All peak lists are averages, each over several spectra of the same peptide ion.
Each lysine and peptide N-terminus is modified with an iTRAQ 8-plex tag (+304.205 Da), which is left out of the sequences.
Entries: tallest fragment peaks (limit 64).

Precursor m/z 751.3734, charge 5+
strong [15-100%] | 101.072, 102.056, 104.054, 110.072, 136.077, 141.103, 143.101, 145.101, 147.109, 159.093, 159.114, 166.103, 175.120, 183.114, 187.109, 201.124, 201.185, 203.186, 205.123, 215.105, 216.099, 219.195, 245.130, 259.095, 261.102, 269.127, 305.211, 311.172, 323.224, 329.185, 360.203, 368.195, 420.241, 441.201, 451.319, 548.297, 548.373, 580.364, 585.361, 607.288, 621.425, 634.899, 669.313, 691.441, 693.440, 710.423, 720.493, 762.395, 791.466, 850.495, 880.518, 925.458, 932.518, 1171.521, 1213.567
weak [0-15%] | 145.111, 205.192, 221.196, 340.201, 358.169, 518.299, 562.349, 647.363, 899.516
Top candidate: DQVDYMDVSTQQVVSVGASLIPFLEHDDANR (confidence 90%)
Mods: only the fixed ones | Calculated mass: 3751.8306 Da | Matched intensity: 37% | Bond coverage: 9 of 30 | Protein match: DNA-directed RNA polymerase subunit beta (rpoB, P0A8V2) | Position in protein: 648-678 | Taxon: Escherichia coli
Fragment matches: 101.072 -> imm(Q); 102.056 -> imm(E); 104.054 -> imm(M); 110.072 -> imm(H); 136.077 -> imm(Y); 175.120 -> y1; 216.099 -> internal GAS; 305.211 -> cleaved tag; 329.185 -> internal GASL; 358.169 -> internal TQQ; 360.203 -> y3; 420.241 -> b1; 548.297 -> b2; 607.288 -> y10^2+; 647.363 -> b3; 762.395 -> b4; 925.458 -> b5; 1171.521 -> b7; 1213.567 -> y10

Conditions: This sample is of Escherichia coli origin. The spectra were recorded with HCD fragmentation.